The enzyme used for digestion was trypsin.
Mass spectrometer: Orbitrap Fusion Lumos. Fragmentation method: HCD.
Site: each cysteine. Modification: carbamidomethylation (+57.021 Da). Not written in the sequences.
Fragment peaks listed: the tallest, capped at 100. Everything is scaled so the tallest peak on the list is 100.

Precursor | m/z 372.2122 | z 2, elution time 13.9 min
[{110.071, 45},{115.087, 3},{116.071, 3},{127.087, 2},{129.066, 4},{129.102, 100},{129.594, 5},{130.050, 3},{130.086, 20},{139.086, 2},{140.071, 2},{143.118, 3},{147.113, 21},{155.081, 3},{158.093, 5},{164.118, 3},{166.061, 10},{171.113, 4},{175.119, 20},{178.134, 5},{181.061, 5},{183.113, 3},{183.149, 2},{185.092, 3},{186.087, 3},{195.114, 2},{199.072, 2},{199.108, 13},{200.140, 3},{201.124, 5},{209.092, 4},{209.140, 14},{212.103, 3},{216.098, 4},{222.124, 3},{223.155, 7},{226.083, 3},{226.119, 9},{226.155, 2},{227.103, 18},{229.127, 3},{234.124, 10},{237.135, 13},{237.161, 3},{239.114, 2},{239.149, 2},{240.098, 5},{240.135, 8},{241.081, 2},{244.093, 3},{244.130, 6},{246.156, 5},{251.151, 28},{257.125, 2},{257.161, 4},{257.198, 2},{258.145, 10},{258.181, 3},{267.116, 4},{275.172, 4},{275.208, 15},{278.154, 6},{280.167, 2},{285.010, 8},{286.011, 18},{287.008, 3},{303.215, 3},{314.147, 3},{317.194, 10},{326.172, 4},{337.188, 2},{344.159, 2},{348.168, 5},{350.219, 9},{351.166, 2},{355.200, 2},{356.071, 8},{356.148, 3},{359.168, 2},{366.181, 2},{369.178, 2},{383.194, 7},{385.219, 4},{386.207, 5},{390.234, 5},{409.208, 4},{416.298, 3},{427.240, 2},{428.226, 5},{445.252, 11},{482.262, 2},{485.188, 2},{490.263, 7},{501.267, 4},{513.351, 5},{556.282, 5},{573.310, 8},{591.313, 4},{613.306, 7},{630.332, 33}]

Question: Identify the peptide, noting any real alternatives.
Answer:
1. LGQQAAR, 99%

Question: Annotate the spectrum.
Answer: 175.119 is y1; 246.156 is y2; 317.194 is y3; 445.252 is y4; 573.310 is y5; 630.332 is y6; 171.113 is b2; 158.093 is y1-NH3; 229.127 is y2-NH3; 427.240 is y4-H2O; 428.226 is y4-NH3; 556.282 is y5-NH3; 613.306 is y6-NH3; 143.118 is a2

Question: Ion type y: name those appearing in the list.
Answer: y1, y2, y3, y4, y5 and y6.

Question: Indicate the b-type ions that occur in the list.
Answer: b2.